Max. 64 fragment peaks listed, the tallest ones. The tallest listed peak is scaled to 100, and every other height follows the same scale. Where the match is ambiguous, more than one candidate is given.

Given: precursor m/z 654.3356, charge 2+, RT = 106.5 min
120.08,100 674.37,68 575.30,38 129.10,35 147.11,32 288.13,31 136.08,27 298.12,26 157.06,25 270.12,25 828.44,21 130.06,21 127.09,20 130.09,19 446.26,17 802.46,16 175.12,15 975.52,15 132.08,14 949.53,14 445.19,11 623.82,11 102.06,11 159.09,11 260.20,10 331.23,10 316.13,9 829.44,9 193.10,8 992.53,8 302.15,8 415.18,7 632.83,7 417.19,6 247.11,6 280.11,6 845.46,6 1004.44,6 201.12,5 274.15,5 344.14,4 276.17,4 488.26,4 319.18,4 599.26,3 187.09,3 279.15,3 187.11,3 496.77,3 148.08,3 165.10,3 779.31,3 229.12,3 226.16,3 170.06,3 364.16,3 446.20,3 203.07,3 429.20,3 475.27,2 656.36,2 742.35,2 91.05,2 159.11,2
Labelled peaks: y1 +K 147.11, y2 +I 260.20, y3 +A 331.23, y4 +D 446.26, y5 +E 575.30, y6 +V 674.37, y7 +K(carb) 845.46, y8 +F 992.53, y8(2+) 496.77, b2 +EW 316.13, y1-18 129.10, y1-17 130.09, y5-18(2+) 279.15, y6-18 656.36, y7-17 828.44, y8-17 975.52, y8-17(2+) 488.26, b2-18 298.12, b3-18 445.19, a1 102.06, a2 288.13, internal-VE-28 201.12, internal-VE 229.12, internal-FK(carb) 319.18, internal-VED 344.14, internal-VEDA 415.18, internal-EDAI 429.20, imm(F) 120.08, imm(W) 159.09
Rank 1: EWFK(carb)VEDAIK
Conf.: 0.95
Molecular formula: C61H90N14O18
Share of listed intensity explained: 64%
Bonds covered: 8 of 9

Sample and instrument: Taxon: Homo sapiens. enzyme=trypsin. The spectra were recorded with HCD fragmentation.